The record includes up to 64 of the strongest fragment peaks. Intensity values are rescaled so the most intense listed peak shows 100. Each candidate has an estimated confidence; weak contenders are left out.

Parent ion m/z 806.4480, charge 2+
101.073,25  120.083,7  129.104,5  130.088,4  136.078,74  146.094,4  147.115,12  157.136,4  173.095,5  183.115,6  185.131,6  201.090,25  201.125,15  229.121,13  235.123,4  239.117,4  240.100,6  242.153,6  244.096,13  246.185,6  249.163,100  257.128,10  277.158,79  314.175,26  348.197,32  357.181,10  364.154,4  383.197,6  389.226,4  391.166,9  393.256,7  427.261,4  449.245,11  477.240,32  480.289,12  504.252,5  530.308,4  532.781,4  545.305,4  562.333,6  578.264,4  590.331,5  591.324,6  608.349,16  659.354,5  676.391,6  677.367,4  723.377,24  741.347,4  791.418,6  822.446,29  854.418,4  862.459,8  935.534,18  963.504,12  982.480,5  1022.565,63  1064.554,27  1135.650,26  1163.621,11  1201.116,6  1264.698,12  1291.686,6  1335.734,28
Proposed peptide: YLAEISLVDQSFVK
Posterior probability: 0.99
PTMs: none
Molecular formula: C75H118N16O23
Calculated monoisotopic mass: 1610.8556 Da
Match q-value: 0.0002
Neutral mass: 1610.881 Da
Residues the ladder does not order: Y1-L2
Identified fragments: 101.07 immonium Q | 120.08 immonium F | 129.10 y(1)-H2O | 130.09 y(1)-NH3 | 136.08 immonium Y | 147.12 y(1) | 157.14 int(LA-CO) | 173.10 int(AE-CO) | 183.12 int(IS-H2O) | 185.13 int(LA) | 201.09 int(AE) | 201.13 int(IS) | 244.10 int(DQ) | 246.19 y(2) | 249.16 a(2) | 277.16 b(2) | 314.18 int(LAE) | 348.20 b(3) | 393.26 y(3) | 427.26 int(LAEI) | 449.25 a(4) | 477.24 b(4) | 480.29 y(4) | 562.33 a(5) | 590.33 b(5) | 591.32 y(5)-NH3 | 608.35 y(5) | 659.35 b(6)-H2O | 723.38 y(6) | 822.45 y(7) | 935.53 y(8) | 1022.57 y(9) | 1135.65 y(10) | 1264.70 y(11) | 1335.73 y(12)

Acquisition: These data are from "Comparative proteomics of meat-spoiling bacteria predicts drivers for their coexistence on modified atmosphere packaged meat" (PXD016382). Sample conditions: material: bacterial cells; medium: meat simulation medium; time: exponential growth phase. Peptides were produced with trypsin as the protease. Which instrument and fragmentation? Q Exactive HF-X and HCD.